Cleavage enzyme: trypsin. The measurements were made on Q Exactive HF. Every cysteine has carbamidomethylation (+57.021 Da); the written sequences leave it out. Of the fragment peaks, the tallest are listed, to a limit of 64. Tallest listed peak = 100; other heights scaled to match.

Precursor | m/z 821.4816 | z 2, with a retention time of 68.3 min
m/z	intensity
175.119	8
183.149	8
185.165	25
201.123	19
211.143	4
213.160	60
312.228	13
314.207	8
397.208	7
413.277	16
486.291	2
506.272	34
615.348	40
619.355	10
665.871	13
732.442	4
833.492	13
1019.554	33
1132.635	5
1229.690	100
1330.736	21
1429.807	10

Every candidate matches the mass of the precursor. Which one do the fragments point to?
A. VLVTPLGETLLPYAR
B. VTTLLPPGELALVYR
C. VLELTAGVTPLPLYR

Pick A, VLVTPLGETLLPYAR. For the b and y ions, the match counts are 15 for A, 2 for B and 3 for C.

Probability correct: 0.99
Peak annotations: [(175.119, "y1"), (183.149, "PL-CO internal"), (185.165, "a2"), (201.123, "VT internal"), (211.143, "PL internal"), (213.160, "b2"), (312.228, "b3"), (314.207, "LVT internal"), (397.208, "PLGE internal"), (413.277, "b4"), (506.272, "y4"), (615.348, "y11++"), (619.355, "y5"), (665.871, "y12++"), (732.442, "y6"), (833.492, "y7"), (1019.554, "y9"), (1132.635, "y10"), (1229.690, "y11"), (1330.736, "y12"), (1429.807, "y13")]